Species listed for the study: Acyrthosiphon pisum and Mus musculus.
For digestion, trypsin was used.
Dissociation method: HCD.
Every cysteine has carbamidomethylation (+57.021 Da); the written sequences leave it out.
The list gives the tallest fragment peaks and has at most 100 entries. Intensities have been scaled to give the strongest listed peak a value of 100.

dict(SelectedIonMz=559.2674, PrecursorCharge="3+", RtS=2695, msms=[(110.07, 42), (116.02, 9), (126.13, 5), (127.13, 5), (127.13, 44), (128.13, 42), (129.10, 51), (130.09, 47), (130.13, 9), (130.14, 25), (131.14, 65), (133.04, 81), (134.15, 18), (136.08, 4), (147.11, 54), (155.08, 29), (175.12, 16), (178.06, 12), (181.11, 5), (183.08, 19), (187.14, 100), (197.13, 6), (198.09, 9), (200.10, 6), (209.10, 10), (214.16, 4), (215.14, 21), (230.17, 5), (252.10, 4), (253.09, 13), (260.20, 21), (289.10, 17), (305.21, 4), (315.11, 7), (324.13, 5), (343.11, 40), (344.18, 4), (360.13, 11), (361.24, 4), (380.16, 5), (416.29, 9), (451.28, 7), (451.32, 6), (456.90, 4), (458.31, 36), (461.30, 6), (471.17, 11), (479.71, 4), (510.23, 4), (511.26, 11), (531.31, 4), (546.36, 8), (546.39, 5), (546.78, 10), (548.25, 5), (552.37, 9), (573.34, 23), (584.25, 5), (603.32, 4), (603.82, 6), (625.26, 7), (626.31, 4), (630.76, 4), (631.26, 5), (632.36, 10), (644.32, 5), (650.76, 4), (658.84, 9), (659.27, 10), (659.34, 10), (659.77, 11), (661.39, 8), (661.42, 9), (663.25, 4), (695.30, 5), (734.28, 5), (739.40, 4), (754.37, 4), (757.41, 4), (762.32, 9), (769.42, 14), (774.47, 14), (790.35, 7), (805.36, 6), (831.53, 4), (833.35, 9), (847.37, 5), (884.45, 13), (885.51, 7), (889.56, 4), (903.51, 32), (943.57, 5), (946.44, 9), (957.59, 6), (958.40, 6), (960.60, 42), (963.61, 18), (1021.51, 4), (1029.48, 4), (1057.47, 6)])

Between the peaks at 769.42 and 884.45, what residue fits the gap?
Gap of 115.03 observed, consistent with residue mass 115.03 for aspartate (D).

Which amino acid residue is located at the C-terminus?
Lysine (K).

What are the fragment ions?
110.07 -> imm H | 129.10 -> y1-H2O | 130.09 -> y1-NH3 | 133.04 -> imm C(cam) | 147.11 -> y1 | 155.08 -> a2 | 183.08 -> b2 | 260.20 -> y2 | 315.11 -> a3 | 324.13 -> int(AHD) | 343.11 -> b3 | 360.13 -> int(ACQ) | 416.29 -> y4 | 471.17 -> b4 | 511.26 -> y9²⁺ | 531.31 -> y5 | 546.78 -> y10²⁺ | 584.25 -> b5 | 603.32 -> y11²⁺ | 603.82 -> y11²⁺ isotope | 630.76 -> b11²⁺ | 631.26 -> b11²⁺ isotope | 632.36 -> y6 | 650.76 -> b12-NH3²⁺ | 658.84 -> y12-NH3²⁺ | 659.27 -> b12²⁺ | 659.34 -> y12-NH3²⁺ isotope | 659.77 -> b12²⁺ isotope | 769.42 -> y7 | 884.45 -> y8 | 1021.51 -> y9

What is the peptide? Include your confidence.
(-17.03)-QACQLAHDHTDGVIK
Certainty: near certain, 99%
Other contenders: n/a

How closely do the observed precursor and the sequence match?
Compared with the calculated m/z (559.2667), the error amounts to +1.2 ppm.

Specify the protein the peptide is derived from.
Cytochrome P450 4A10 (Cyp4a10, O88833, Mus musculus), residues 253 to 267 (other genes whose proteins hold it: 2).